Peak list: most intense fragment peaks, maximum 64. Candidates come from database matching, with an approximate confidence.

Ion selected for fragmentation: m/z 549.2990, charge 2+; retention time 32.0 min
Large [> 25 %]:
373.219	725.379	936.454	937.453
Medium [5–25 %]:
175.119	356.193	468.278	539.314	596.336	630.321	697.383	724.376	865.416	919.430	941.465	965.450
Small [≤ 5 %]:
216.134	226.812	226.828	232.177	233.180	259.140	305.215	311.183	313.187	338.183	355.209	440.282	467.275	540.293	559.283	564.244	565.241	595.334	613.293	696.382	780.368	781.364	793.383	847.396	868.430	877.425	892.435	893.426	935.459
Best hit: (tmtpro)-YAGEPTR
Est. probability: 99%
Other candidates: none
Modified residues: a TMTpro tag on the N-terminus
Chemical formula: C42[13C]7H77N11[15N]2O15
Intensity explained: 35%
Backbone bonds with an ion: 5 of 6
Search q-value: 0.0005
Matched peaks:
175.119,y1
259.140,y2-NH3
305.215,cleaved tag
355.209,y3-H2O
356.193,y3-NH3
373.219,y3
440.282,a1
468.278,b1
539.314,b2
540.293,p-H2O++
559.283,y5
596.336,b3
613.293,y6-NH3
630.321,y6
697.383,a4
725.379,b4

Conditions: Digested with trypsin. Acquisition was done on Orbitrap Fusion Lumos.